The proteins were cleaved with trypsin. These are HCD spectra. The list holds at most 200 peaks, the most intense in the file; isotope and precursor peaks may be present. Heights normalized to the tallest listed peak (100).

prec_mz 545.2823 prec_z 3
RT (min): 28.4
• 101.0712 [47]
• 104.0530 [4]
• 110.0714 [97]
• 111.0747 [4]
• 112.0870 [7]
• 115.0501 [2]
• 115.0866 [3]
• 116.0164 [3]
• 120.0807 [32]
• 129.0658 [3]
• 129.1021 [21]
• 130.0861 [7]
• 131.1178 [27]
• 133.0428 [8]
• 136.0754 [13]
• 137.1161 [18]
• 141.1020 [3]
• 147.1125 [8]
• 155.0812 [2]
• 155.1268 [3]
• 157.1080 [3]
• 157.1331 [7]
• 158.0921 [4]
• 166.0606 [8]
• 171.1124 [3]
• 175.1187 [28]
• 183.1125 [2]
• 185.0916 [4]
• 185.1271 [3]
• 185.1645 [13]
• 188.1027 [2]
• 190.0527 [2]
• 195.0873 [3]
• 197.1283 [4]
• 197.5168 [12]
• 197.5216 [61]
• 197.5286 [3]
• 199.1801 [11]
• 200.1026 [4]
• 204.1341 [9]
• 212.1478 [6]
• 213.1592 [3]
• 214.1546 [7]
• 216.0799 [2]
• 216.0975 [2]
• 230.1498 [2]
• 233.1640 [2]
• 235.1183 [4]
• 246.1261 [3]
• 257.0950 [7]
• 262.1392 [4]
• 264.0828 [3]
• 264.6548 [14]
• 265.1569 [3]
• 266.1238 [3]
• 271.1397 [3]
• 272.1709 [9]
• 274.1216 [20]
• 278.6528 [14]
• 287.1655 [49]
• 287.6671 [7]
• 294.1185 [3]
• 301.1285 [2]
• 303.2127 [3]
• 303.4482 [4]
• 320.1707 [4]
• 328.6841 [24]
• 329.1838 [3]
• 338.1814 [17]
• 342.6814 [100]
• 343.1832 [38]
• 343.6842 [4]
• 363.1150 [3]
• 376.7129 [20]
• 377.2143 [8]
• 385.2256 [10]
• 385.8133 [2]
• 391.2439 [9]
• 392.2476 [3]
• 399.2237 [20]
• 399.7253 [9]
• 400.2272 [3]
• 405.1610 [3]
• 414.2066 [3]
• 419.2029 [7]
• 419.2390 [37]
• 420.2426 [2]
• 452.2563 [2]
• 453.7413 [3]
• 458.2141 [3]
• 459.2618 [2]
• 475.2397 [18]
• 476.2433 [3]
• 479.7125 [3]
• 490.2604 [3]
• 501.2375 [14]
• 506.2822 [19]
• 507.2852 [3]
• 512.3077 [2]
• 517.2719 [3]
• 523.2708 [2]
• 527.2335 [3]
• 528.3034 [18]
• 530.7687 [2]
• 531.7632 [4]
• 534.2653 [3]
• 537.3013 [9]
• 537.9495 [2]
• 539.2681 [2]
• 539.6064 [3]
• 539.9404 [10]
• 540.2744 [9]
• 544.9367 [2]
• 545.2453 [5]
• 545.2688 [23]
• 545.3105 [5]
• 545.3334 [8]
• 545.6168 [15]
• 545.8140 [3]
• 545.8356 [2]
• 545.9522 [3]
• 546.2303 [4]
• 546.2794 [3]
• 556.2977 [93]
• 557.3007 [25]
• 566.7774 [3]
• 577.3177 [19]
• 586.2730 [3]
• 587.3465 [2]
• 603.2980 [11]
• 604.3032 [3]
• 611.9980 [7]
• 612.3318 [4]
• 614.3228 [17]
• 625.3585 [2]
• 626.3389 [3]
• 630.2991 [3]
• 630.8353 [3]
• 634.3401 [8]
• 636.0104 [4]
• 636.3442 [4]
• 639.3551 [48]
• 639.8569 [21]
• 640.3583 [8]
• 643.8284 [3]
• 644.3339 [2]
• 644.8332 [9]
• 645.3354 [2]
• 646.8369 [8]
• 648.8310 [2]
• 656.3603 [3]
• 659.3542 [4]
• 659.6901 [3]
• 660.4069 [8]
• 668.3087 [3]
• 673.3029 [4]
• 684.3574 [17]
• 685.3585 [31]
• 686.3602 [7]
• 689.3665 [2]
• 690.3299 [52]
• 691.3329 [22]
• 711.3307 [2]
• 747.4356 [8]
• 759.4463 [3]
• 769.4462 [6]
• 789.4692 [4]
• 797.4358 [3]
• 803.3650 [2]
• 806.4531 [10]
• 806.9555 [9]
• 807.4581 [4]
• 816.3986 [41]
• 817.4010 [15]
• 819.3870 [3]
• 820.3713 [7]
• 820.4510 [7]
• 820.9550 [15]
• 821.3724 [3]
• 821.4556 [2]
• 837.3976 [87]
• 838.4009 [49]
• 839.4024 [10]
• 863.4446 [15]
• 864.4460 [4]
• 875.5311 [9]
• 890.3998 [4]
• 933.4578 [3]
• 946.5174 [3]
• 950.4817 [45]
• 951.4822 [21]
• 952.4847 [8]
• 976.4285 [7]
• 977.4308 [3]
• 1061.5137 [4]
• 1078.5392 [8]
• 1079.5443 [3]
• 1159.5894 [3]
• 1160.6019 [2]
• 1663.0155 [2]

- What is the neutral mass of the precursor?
  1632.825 Da, which is the difference m/z − 1.00728 multiplied by 3.

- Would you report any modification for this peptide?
  No modifications to list.

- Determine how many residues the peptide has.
  It has 12 residues.

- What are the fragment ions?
  175.1187 y1 +R; 338.1814 y2 +Y; 475.2397 y3 +H; 603.2980 y4 +Q; 690.3299 y5 +S; 837.3976 y6 +F; 419.2029 y6 2+; 950.4817 y7 +L; 1078.5392 y8 +Q; 320.1707 b2 +RY; 419.2390 b3 +V; 556.2977 b4 +H; 278.6528 b4 2+; 684.3574 b5 +Q; 342.6814 b5 2+; 797.4358 b6 +L; 399.2237 b6 2+; 1159.5894 b9 +FSQ; 648.8310 b10 2+ +H; 157.1080 y1-H2O; 158.0921 y1-NH3; 458.2141 y3-NH3; 586.2730 y4-NH3; 673.3029 y5-NH3; 819.3870 y6-H2O; 820.3713 y6-NH3; 933.4578 y7-NH3; 1061.5137 y8-NH3; 530.7687 y8-H2O 2+; 391.2439 a3; 528.3034 a4; 656.3603 a5; 769.4462 a6; 539.6064 parent-NH3 3+; 188.1027 int SQ-CO; 216.0975 int SQ; 266.1238 int HQ; 301.1285 int HY; 101.0712 immonium Q; 110.0714 immonium H; 112.0870 immonium R-NH3; 120.0807 immonium F; 136.0754 immonium Y; 111.0747 immonium H isotope; 343.1832 b5 2+ isotope; 343.6842 b5 2+ 2nd isotope; 392.2476 a3 isotope; 399.7253 b6 2+ isotope; 400.2272 b6 2+ 2nd isotope; 420.2426 b3 isotope; 476.2433 y3 isotope; 557.3007 b4 isotope; 604.3032 y4 isotope; 691.3329 y5 isotope; 821.3724 y6-NH3 isotope; 838.4009 y6 isotope; 839.4024 y6 2nd isotope; 951.4822 y7 isotope; 952.4847 y7 2nd isotope; 1079.5443 y8 isotope; 1160.6019 b9 isotope

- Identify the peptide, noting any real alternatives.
  RYVHQLFSQHYR
Assignment confidence: 99%